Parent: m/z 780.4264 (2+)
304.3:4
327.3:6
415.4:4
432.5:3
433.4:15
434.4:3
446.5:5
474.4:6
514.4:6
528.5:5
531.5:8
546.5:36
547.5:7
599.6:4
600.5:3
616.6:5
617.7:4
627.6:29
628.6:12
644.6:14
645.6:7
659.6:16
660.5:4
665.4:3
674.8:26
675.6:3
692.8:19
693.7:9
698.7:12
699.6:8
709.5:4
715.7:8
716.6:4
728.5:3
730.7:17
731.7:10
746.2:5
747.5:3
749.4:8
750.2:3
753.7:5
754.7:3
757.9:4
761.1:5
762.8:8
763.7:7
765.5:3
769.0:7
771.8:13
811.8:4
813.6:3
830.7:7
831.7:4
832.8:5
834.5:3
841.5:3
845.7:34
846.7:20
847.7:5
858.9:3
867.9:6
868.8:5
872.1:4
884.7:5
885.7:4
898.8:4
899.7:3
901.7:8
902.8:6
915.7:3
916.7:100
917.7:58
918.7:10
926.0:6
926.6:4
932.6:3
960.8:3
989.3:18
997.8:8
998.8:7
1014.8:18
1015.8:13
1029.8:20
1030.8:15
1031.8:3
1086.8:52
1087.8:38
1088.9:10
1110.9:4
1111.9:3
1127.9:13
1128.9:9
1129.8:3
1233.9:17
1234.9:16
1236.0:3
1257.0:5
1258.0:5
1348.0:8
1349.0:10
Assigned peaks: [(304.3, "y(2) +ER"), (433.4, "y(3) +E"), (546.5, "y(4) +L"), (659.6, "y(5) +I"), (730.7, "y(6) +A"), (845.7, "y(7) +D"), (916.7, "y(8) +A"), (1029.8, "y(9) +I"), (1086.8, "y(10) +G"), (1233.9, "y(11) +F"), (1348.0, "y(12) +N"), (674.8, "y(12)^2"), (474.4, "b(4)"), (531.5, "b(5) +G"), (644.6, "b(6) +I"), (715.7, "b(7) +A"), (830.7, "b(8) +D"), (901.7, "b(9) +A"), (1014.8, "b(10) +I"), (1127.9, "b(11) +L"), (1257.0, "b(12) +E"), (415.4, "y(3)-H2O"), (528.5, "y(4)-H2O"), (898.8, "y(8)-H2O"), (627.6, "b(6)-NH3"), (698.7, "b(7)-NH3"), (813.6, "b(8)-NH3"), (884.7, "b(9)-NH3"), (997.8, "b(10)-NH3"), (1110.9, "b(11)-NH3"), (446.5, "a(4)"), (616.6, "a(6)"), (771.8, "precursor-H2O^2"), (434.4, "y(3) iso1"), (547.5, "y(4) iso1"), (628.6, "b(6)-NH3 iso1"), (645.6, "b(6) iso1"), (660.5, "y(5) iso1"), (716.6, "b(7) iso1"), (731.7, "y(6) iso1"), (831.7, "b(8) iso1"), (846.7, "y(7) iso1"), (902.8, "b(9) iso1"), (917.7, "y(8) iso1"), (998.8, "b(10)-NH3 iso1"), (1015.8, "b(10) iso1"), (1030.8, "y(9) iso1"), (1087.8, "y(10) iso1"), (1111.9, "b(11)-NH3 iso1"), (1128.9, "b(11) iso1"), (1234.9, "y(11) iso1")]
Assignment: VLNFGIADAILEER (firm)
Modified residues: none
Elemental formula: C70H114N18O22
Precursor error: +1.8 ppm
Bond coverage: 11 of 13
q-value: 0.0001

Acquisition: The sample material stems from Selaginella moellendorffii. Conditions of this sample: run type: fraction series; material: green tissue; extract: native protein extract, size exclusion chromatography; fraction: SEC fraction 26. The enzyme used for digestion was trypsin. Data were collected on Orbitrap Fusion Lumos. The fragment scans are low resolution (about ±0.5 m/z).